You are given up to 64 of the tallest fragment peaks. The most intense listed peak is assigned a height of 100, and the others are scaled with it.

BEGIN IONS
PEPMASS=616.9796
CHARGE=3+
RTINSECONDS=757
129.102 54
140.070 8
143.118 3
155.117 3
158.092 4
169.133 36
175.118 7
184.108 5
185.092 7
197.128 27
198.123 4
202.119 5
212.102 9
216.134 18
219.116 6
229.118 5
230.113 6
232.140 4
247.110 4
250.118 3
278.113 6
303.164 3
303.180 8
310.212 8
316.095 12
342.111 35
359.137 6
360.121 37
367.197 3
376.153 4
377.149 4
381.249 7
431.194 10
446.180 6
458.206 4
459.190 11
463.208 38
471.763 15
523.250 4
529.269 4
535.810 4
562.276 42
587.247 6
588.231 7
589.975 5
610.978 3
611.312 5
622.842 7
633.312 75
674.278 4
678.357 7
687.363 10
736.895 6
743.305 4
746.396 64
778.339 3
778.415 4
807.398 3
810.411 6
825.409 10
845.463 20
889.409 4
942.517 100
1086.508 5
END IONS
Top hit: QTM(ox)VESSKPVIAVC(cam)AGR (0.99)
Error: -3.4 ppm; Explained intensity: 78%; From protein: CobW/HypB/UreG nucleotide-binding domain-containing protein (COPRO5265_1089, B5Y9F3); Location: 112-128; Protein's organism: Coprothermobacter proteolyticus; Observed mass: 1847.917 Da
Peak assignments: y1-NH3 = 158.092, int PV-CO = 169.133, y1 = 175.118, int PV = 197.128, int SK-H2O = 198.123, a2 = 202.119, b2-H2O = 212.102, int SK = 216.134, int M(ox)V-CO = 219.116, int VE = 229.118, b2 = 230.113, y2 = 232.140, int M(ox)V = 247.110, int SSK = 303.164, y3 = 303.180, int PVI = 310.212, b3-H2O = 359.137, b3-NH3 = 360.121, int M(ox)VE = 376.153, b3 = 377.149, int PVIA = 381.249, y4-NH3 = 446.180, b4-H2O = 458.206, b4-NH3 = 459.190, y4 = 463.208, y9(2+) = 471.763, y10(2+) = 535.810, y5 = 562.276, b5-H2O = 587.247, b5-NH3 = 588.231, p-H2O(3+) = 610.978, p-H2O(3+) isotope = 611.312, y12(2+) = 622.842, y6 = 633.312, b6-H2O = 674.278, y13-H2O(2+) = 678.357, y13(2+) = 687.363, y14(2+) = 736.895, y7 = 746.396, y15-CH4SO(2+) = 778.415, y15(2+) = 810.411, y8 = 845.463, b8-H2O = 889.409, y9 = 942.517, b10-NH3 = 1086.508

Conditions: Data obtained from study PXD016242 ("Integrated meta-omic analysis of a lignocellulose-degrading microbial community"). The sample: organism: SEM1b microbial consortium (Ruminiclostridium thermocellum, Coprothermobacter proteolyticus, Methanothermobacter thermautotrophicus and others); material: cells from culture; medium: spruce cellulose medium; time: 18 h. The enzyme used for digestion was trypsin. Fragment spectra were generated by HCD and measured on Q Exactive.